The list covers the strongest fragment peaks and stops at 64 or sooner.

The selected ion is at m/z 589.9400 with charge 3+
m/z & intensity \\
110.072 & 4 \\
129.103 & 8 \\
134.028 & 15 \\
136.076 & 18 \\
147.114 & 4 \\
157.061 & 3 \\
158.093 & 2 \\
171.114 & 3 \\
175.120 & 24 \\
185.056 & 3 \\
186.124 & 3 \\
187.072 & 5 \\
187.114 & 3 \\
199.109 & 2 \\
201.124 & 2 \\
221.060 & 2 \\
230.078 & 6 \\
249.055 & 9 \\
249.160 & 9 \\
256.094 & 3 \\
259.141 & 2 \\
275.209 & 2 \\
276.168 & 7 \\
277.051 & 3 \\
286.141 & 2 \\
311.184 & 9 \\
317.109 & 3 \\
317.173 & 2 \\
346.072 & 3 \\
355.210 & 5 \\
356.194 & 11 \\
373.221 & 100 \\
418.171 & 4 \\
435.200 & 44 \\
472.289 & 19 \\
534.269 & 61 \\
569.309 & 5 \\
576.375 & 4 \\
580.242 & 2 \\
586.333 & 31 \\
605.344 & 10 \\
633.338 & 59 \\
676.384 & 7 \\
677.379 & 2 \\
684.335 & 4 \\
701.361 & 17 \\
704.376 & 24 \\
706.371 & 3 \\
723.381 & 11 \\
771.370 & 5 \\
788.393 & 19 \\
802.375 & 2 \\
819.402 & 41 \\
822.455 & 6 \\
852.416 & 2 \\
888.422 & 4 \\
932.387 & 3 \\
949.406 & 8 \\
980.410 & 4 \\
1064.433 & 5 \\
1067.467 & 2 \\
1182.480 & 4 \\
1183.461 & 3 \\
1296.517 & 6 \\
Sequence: RYDVVADC(cam)SDNVPTR picked at isotope +1 (prob. 0.85)
Bond coverage: 12 of 14 | Species: Homo sapiens | Neutral mass: 1766.798 Da (M+1 peak)
What each peak is:
m/z 175.120: y1
m/z 276.168: y2
m/z 373.221: y3
m/z 187.114: y3(2+)
m/z 472.289: y4
m/z 586.333: y5
m/z 701.361: y6
m/z 788.393: y7
m/z 435.200: b3
m/z 534.269: b4
m/z 633.338: b5
m/z 317.173: b5(2+)
m/z 704.376: b6
m/z 819.402: b7
m/z 158.093: y1-NH3
m/z 259.141: y2-NH3
m/z 355.210: y3-H2O
m/z 356.194: y3-NH3
m/z 569.309: y5-NH3
m/z 684.335: y6-NH3
m/z 771.370: y7-NH3
m/z 418.171: b3-NH3
m/z 802.375: b7-NH3
m/z 605.344: a5
m/z 676.384: a6
m/z 171.114: internal VA
m/z 187.072: internal AD
m/z 199.109: internal PT
m/z 230.078: internal DN
m/z 286.141: internal VAD
m/z 317.109: internal SDN
m/z 136.076: immonium Y

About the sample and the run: The sample was prepared from Homo sapiens. Digestion of the proteins employed trypsin. Fragment ions were generated by HCD.